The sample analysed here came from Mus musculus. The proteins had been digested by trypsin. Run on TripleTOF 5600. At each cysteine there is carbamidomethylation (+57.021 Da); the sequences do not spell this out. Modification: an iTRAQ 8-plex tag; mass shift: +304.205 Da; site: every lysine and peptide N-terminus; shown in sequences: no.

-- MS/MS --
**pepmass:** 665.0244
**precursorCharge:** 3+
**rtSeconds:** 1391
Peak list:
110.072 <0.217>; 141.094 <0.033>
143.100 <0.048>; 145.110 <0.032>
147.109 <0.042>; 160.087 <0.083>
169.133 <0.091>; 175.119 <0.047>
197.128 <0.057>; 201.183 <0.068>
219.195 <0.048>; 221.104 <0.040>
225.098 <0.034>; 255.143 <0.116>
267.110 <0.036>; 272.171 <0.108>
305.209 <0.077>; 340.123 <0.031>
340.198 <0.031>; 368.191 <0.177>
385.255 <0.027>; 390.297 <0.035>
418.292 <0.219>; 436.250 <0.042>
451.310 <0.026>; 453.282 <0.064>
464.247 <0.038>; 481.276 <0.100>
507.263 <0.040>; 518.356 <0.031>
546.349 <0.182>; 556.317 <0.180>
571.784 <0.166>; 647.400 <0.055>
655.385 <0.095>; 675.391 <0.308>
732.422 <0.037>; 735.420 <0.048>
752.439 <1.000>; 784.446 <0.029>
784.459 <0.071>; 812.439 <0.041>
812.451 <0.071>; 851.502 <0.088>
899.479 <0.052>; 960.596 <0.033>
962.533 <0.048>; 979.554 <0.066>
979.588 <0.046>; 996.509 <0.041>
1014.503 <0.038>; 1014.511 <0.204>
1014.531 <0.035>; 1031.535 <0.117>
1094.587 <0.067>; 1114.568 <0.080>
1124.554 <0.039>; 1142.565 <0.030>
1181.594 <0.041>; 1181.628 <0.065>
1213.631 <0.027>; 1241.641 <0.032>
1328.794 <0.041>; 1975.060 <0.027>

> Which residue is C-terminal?
Residue: arginine (R).

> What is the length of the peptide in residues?
A total of 15 residues.

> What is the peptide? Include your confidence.
* IQEHSDQVPVGNIPR: firm

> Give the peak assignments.
imm. H 110.072 | int VP-28 169.133 | y1 175.119 | int VP 197.128 | int HS 225.098 | y2-17 255.143 | y2 272.171 | cleaved tag 305.209 | int HSD 340.123 | int PVGN 368.191 | y3 385.255 | a1 390.297 | b1 418.292 | int PVGNI 481.276 | a2 518.356 | b2 546.349 | y5 556.317 | b7(2+) 571.784 | a3 647.400 | y6 655.385 | b3 675.391 | y7-17 735.420 | y7 752.439 | a4 784.459 | b4 812.451 | y8 851.502 | b5 899.479 | y9-17 962.533 | y9 979.554 | b6-18 996.509 | b6 1014.511 | y10 1094.587 | a7 1114.568 | b7-18 1124.554 | b7 1142.565 | y11 1181.628 | b8 1241.641

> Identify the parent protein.
DNA replication licensing factor MCM7 (Mcm7, Q61881), residues 237 to 251.

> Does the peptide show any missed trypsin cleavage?
Count: 0.

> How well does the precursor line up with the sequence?
Using the theoretical m/z of 665.0305, one obtains an error of -9.1 ppm.